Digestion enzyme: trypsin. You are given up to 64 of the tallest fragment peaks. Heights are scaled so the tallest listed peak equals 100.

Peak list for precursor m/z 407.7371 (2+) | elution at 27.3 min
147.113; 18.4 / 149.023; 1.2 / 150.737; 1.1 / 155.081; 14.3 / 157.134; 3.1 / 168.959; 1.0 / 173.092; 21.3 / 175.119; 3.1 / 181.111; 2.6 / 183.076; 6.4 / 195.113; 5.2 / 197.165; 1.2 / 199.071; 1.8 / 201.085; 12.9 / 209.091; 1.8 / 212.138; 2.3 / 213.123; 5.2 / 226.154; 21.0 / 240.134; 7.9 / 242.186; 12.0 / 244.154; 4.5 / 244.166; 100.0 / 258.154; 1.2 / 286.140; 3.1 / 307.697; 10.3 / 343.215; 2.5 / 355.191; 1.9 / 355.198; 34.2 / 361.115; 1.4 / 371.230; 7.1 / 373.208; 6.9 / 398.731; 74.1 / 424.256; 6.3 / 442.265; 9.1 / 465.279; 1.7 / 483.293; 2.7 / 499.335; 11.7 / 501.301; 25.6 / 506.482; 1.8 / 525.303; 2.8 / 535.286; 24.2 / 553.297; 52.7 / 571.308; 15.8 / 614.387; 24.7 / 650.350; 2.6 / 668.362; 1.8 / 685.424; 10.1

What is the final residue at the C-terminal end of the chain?
Lysine, K.

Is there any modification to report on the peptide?
No, none.

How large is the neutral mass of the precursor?
Taking the proton mass 1.00728 off the m/z and then multiplying by 2 gives 813.460 Da.

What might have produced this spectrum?
EALKEPK
How sure: 0.99

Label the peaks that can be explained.
147.113 y1
173.092 a2
183.076 b2-H2O
201.085 b2
213.123 b4-NH3++
226.154 y2-H2O
242.186 LK internal
244.166 y2
307.697 y5++
343.215 y6++
355.198 y3-H2O
371.230 LKE internal
373.208 y3
398.731 prec-H2O++
424.256 b4-H2O
442.265 b4
483.293 y4-H2O
501.301 y4
553.297 b5-H2O
571.308 b5
614.387 y5
650.350 b6-H2O
668.362 b6
685.424 y6

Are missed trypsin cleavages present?
Count: 1. Location: after K4.

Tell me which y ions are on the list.
y1, y2, y3, y4, y5 and y6.